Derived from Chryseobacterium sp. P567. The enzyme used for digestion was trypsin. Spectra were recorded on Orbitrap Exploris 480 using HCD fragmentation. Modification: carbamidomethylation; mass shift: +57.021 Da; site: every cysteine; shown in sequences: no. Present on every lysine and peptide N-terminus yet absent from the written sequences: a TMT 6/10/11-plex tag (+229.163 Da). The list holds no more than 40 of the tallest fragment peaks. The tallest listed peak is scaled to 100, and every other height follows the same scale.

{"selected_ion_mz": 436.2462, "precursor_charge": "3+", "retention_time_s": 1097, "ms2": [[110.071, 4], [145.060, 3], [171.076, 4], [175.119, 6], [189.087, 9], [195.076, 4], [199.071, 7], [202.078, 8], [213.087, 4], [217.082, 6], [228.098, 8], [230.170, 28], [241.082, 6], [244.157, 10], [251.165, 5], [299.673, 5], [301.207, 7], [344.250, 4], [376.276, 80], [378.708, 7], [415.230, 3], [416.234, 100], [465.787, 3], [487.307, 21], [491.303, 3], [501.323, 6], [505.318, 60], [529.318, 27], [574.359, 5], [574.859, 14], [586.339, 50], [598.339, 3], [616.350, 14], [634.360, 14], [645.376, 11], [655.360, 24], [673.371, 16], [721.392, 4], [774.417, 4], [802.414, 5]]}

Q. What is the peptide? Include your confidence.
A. {"ADIGSEEK": 0.99}

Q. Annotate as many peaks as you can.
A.
* 145.06 = internal GS
* 189.09 = internal SE-CO
* 199.07 = internal SE-H2O
* 217.08 = internal SE
* 230.17 = whole tag
* 244.16 = y2-H2O^2
* 301.21 = b1
* 376.28 = y1
* 416.23 = b2
* 487.31 = y2-H2O
* 501.32 = a3
* 505.32 = y2
* 529.32 = b3
* 586.34 = b4
* 616.35 = y3-H2O
* 634.36 = y3
* 645.38 = a5
* 655.36 = b5-H2O
* 673.37 = b5
* 721.39 = y4
* 774.42 = a6
* 802.41 = b6

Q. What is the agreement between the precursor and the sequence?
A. Against the calculated m/z of 436.2467, the error is -1.1 ppm.

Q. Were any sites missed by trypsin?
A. Missed cleavages: none.

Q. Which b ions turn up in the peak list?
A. b1, b2, b3, b4, b5 and b6.